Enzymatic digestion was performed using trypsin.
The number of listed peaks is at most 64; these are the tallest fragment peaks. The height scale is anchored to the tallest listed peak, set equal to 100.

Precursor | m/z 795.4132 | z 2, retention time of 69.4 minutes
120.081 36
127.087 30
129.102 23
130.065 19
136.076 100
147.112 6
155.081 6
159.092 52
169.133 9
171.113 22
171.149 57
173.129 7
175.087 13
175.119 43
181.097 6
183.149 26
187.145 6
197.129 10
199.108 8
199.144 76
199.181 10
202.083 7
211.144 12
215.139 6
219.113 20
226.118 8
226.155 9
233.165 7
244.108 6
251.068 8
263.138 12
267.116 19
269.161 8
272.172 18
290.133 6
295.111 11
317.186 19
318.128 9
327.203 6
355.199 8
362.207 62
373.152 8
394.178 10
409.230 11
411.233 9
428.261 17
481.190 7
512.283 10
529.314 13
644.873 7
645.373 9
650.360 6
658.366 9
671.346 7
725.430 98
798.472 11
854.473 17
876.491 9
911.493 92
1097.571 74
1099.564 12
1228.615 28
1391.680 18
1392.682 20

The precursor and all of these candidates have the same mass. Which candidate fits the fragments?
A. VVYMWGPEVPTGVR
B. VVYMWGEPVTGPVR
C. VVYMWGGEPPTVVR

Option B, VVYMWGEPVTGPVR. Matches among the b and y ions: 9 for A, 11 for B and 8 for C.

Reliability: 0.99
Fragment assignments:
mz,ion
175.119,y(1)+ +R
428.261,y(4)+ +GPV
529.314,y(5)+ +T
725.430,y(7)+ +PV
854.473,y(8)+ +E
911.493,y(9)+ +G
1097.571,y(10)+ +W
1228.615,y(11)+ +M
1391.680,y(12)+ +Y
199.144,b(2)+ +VV
362.207,b(3)+ +Y
411.233,y(4)-NH3+
512.283,y(5)-NH3+
171.149,a(2)+
127.087,GP-CO internal
155.081,GP internal
169.133,PV-CO internal
197.129,PV internal
244.108,WG internal
263.138,VY internal
267.116,YM-CO internal
290.133,MW-CO internal
295.111,YM internal
318.128,MW internal
355.199,PVTG internal
373.152,WGE internal
394.178,VYM internal
481.190,YMW internal
136.076,imm. Y
159.092,imm. W
1392.682,y(12)+ isotope